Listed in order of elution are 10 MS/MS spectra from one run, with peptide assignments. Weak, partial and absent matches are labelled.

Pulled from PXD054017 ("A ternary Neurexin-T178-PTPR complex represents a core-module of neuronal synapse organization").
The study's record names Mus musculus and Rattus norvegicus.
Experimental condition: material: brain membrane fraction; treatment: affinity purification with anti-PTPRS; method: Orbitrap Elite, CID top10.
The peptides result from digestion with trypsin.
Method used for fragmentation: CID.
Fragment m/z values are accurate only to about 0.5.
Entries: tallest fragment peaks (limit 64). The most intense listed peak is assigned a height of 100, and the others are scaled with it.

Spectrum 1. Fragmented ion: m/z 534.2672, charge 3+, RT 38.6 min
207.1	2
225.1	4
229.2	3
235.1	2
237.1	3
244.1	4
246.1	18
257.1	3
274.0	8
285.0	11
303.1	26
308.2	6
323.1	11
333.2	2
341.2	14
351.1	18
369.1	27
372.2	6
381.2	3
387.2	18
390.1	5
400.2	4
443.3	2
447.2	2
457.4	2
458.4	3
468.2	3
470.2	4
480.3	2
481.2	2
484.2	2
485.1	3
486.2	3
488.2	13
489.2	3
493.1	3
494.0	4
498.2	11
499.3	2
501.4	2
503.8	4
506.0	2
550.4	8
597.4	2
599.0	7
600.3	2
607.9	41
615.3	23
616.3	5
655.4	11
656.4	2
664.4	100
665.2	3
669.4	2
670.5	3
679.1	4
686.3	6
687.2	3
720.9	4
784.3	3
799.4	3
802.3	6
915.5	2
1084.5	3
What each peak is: 244.1 = y2, 381.2 = y3, 615.3 = y5, 686.3 = y6, 799.4 = y7, 550.4 = y10^2, 607.9 = y11^2, 664.4 = y12^2, 720.9 = y13^2, 274.0 = b2, 387.2 = b3, 802.3 = b7, 915.5 = b8, 655.4 = y12-H2O^2, 369.1 = b3-H2O, 784.3 = b7-H2O, 246.1 = a2
Proposed sequence: C[Carbamidomethyl]LLN[Deamidated]NADLAPHHPK
Reliability: tentative
Alternative assignments: C[Carbamidomethyl]LLNN[Deamidated]ADLAPHHPK [tentative]

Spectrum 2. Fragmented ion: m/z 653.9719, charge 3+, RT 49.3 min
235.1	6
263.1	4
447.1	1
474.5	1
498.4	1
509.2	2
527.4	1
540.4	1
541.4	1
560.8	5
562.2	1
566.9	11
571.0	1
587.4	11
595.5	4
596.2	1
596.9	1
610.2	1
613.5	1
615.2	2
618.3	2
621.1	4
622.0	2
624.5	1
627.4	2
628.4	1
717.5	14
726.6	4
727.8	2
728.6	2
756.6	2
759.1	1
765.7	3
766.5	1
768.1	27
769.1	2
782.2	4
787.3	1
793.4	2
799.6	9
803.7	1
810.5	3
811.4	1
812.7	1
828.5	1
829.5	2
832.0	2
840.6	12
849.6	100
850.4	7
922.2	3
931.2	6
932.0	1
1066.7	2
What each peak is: 587.4 = y10^2, 717.5 = y12^2, 768.1 = y13^2, 849.6 = y14^2, 931.2 = y15^2, 621.1 = y15^3, 263.1 = b2, 810.5 = y7-H2O, 840.6 = y14-H2O^2, 922.2 = y15-H2O^2, 235.1 = a2, 566.9 = b9^2 or y14^3, 811.4 = y7-H2O 13C
Proposed sequence: VYYTMEPE[Dehydrated]HPVGNWQK
Reliability: doubtful
Alternative assignments: VYYTME[Dehydrated]PEHPVGNWQK [doubtful]

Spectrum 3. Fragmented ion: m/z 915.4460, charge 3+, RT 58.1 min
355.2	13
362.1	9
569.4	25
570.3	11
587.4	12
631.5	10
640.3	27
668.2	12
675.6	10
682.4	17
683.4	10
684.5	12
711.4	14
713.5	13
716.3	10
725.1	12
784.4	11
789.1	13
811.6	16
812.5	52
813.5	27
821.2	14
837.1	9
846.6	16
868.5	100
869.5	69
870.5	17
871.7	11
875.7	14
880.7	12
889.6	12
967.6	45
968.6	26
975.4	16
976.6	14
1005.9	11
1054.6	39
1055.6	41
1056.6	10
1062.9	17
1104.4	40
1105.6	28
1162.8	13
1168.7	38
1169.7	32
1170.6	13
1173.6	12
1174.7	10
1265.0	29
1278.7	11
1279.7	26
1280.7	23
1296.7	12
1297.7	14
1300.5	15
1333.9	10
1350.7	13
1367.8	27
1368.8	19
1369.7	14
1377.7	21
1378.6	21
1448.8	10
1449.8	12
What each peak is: 569.4 = y5, 682.4 = y6, 811.6 = y7, 868.5 = y8, 967.6 = y9, 1054.6 = y10, 1168.7 = y11, 1296.7 = y12, 1367.8 = y13, 684.5 = y13^2, 821.2 = y15^2, 713.5 = b6, 812.5 = b7, 975.4 = b8, 1104.4 = b9, 1377.7 = b11, 1448.8 = b12, 789.1 = b13^2, 889.6 = b15^2, 1279.7 = y12-NH3, 1350.7 = y13-NH3, 675.6 = y13-H2O^2, 1449.8 = y14-NH3, 784.4 = a7, 355.2 = y3 or b3, 725.1 = b12^2 or y14-H2O^2, 1278.7 = b10 or y12-H2O, 570.3 = y5 13C, 813.5 = b7 13C, 869.5 = y8 13C, 968.6 = y9 13C, 1105.6 = b9 13C, 1169.7 = y11 13C, 1280.7 = y12-NH3 13C, 1368.8 = y13 13C, 1378.6 = b11 13C
Proposed sequence: TPRDENVYEC[Propionamide]VAQNSVGEITIHAK
Reliability: leaning

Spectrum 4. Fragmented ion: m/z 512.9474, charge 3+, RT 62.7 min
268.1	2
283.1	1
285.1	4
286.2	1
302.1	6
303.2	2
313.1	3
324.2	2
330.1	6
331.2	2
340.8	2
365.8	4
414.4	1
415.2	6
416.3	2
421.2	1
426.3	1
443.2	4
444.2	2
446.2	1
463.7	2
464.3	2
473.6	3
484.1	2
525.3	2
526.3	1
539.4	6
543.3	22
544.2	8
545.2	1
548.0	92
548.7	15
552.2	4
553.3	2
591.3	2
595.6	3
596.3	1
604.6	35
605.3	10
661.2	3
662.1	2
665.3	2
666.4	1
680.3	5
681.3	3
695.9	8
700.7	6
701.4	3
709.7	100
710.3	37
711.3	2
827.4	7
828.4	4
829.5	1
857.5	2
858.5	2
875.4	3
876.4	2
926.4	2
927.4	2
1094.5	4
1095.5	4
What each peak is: 543.3 = y5, 680.3 = y6, 340.8 = y6^2, 827.4 = y7, 926.4 = y8, 1094.5 = y10, 548.0 = y10^2, 604.6 = y11^2, 330.1 = b3, 443.2 = b4, 710.3 = b7, 857.5 = b8, 695.9 = b13^2, 525.3 = y5-H2O, 302.1 = a3, 415.2 = a4, 544.2 = y5 13C, 681.3 = y6 13C, 711.3 = b7 13C, 828.4 = y7 13C
Proposed sequence: FS[Dehydrated]ILPAVFHPGNQK
Reliability: fairly confident

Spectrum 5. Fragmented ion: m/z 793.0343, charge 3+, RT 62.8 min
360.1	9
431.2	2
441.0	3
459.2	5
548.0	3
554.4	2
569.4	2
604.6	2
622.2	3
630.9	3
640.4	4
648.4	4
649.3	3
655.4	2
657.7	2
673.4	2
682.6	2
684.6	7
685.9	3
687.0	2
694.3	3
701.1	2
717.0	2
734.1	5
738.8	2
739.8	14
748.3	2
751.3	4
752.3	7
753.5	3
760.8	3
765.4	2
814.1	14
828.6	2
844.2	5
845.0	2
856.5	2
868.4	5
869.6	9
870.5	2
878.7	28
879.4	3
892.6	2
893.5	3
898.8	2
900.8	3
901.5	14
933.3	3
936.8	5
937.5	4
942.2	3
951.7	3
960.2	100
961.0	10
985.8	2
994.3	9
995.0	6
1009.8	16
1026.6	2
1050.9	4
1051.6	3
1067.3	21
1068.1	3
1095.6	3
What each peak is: 569.4 = y5, 868.4 = y8, 684.6 = y13^2, 814.1 = y15^2, 878.7 = y16^2, 960.2 = y17^2, 1009.8 = y18^2, 1067.3 = y19^2, 360.1 = b3, 459.2 = b4, 622.2 = b5, 751.3 = b6, 869.6 = y16-H2O^2
Proposed sequence: DEN[Deamidated]VYEC[Carbamidomethyl]VAQNSVGEITIHAK
Reliability: confident

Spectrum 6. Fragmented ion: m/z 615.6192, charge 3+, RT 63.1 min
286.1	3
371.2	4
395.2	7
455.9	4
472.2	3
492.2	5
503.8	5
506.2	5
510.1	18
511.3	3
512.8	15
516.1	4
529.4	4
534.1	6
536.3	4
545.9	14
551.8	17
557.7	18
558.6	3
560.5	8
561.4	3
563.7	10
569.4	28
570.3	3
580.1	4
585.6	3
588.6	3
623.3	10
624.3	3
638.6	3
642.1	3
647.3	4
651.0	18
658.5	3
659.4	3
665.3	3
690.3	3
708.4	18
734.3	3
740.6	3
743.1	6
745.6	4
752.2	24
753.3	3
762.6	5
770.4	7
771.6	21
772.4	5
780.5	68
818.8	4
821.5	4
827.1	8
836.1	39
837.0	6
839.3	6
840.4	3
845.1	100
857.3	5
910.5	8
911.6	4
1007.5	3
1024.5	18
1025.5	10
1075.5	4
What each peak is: 395.2 = y3, 510.1 = y4, 623.3 = y5, 770.4 = y6, 839.3 = y7, 910.5 = y8, 1024.5 = y9, 512.8 = y9^2, 569.4 = y10^2, 651.0 = y11^2, 708.4 = y12^2, 752.2 = y13^2, 780.5 = y14^2, 845.1 = y15^2, 286.1 = b3, 1075.5 = b11, 836.1 = b16^2, 492.2 = y4-H2O, 771.6 = y14-H2O^2, 511.3 = y4 13C, 624.3 = y5 13C, 840.4 = y7 13C, 911.6 = y8 13C, 1025.5 = y9 13C
Proposed sequence: GVEGSDYINAS[Dehydrated]FIDGYR
Reliability: tentative
Alternative assignments: GVEGSDYINAS[Dehydrated]FLDGYR [tentative]

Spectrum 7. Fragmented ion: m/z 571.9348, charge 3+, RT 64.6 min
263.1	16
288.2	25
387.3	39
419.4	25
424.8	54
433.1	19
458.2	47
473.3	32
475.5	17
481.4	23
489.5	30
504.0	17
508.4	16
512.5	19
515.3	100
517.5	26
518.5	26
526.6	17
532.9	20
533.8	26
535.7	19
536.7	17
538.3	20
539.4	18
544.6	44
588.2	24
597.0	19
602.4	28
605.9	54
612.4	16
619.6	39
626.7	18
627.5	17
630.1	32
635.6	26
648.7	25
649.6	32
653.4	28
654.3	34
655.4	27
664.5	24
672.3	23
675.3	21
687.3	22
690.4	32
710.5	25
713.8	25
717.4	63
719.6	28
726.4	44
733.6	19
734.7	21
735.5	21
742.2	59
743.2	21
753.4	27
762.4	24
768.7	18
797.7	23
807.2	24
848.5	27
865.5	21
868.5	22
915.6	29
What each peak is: 288.2 = y2, 387.3 = y3, 458.2 = y4, 515.3 = y5, 602.4 = y6, 717.4 = y7, 481.4 = y9^2, 612.4 = y11^2, 719.6 = y13^2, 753.4 = b6, 868.5 = b7, 664.5 = b12^2, 713.8 = b13^2, 473.3 = b4-H2O
Proposed sequence: FETIDFDES[Formyl]SGAVLR
Reliability: tentative
Alternative assignments: FETIDFDESS[Formyl]GAVLR [doubtful]

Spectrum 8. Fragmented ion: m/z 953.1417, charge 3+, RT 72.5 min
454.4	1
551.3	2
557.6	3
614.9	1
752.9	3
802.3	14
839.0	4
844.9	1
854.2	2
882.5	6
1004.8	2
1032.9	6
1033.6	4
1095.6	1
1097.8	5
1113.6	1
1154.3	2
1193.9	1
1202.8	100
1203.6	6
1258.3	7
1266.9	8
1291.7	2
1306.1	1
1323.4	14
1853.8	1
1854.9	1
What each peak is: 1113.6 = y9, 557.6 = y9^2, 752.9 = y12^2, 854.2 = y14^2, 1032.9 = y18^2, 1097.8 = y19^2, 1202.8 = y21^2, 802.3 = y21^3, 1266.9 = y22^2, 1323.4 = y23^2, 454.4 = b4
Proposed sequence: VILQPLEGIMGSDYIN[Deamidated]ANYVDGYRR
Reliability: leaning
Alternative assignments: VILQPLEGIMGSDYINAN[Deamidated]YVDGYRR [doubtful]

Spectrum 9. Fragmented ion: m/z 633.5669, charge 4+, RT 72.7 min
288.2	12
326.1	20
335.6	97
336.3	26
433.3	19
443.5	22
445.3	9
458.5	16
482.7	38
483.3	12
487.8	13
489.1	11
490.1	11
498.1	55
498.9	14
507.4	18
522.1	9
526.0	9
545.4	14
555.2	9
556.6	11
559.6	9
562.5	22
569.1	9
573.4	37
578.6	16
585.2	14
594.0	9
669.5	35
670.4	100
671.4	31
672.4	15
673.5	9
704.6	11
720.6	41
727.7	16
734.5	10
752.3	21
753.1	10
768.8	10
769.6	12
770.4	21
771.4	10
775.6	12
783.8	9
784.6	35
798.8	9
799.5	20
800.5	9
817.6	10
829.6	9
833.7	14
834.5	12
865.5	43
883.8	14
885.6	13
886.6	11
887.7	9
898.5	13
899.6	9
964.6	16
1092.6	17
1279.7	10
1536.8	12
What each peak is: 288.2 = y2, 458.5 = y4, 573.4 = y5, 670.4 = y6, 335.6 = y6^2, 799.5 = y7, 898.5 = y8, 720.6 = y12^2, 784.6 = y13^2, 752.3 = b7, 865.5 = b8, 964.6 = b9, 482.7 = b9^2, 704.6 = b12^2, 1536.8 = b13, 768.8 = b13^2, 817.6 = b14^2, 775.6 = y13-H2O^2, 1092.6 = b10 or y19^2, 671.4 = y6 13C, 800.5 = y7 13C, 899.6 = y8 13C
Proposed sequence: M[Oxidation]LSATTMIVQWEEPVEPN[Deamidated]GLIR
Reliability: leaning
Alternative assignments: MLSATTM[Oxidation]IVQWEEPVEPN[Deamidated]GLIR [doubtful]

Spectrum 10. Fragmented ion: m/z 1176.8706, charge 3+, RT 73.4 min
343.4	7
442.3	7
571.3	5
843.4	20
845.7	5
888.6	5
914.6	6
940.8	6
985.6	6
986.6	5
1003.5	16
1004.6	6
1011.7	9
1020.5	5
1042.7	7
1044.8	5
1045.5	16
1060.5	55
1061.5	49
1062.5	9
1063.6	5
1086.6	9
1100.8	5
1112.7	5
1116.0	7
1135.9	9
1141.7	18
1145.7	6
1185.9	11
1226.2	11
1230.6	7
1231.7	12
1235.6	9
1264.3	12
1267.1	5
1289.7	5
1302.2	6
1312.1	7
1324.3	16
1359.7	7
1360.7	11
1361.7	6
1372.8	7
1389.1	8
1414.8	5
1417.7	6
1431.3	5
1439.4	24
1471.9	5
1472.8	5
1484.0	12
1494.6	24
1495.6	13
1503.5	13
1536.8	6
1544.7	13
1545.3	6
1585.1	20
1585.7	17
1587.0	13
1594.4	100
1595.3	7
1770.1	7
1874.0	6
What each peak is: 343.4 = y3, 442.3 = y4, 571.3 = y5, 843.4 = y8, 1003.5 = y9, 1060.5 = y10, 1230.6 = y12, 1359.7 = y13, 1472.8 = y14, 1585.7 = y15, 1324.3 = y24^2, 1439.4 = y26^2, 1503.5 = y27^2, 1289.7 = b10, 1185.9 = b20^2, 1544.7 = b27^2, 985.6 = y9-H2O, 1226.2 = b21-H2O^2, 1494.6 = y27-H2O^2 or y27-NH3^2, 1585.1 = b28-H2O^2 or b28-NH3^2, 1004.6 = y9 13C
Proposed sequence: NYM[Oxidation]VQTEDQ[Deamidated]YGFIHEALLEAVGC[Carbamidomethyl]GNTEVPAR
Reliability: fairly confident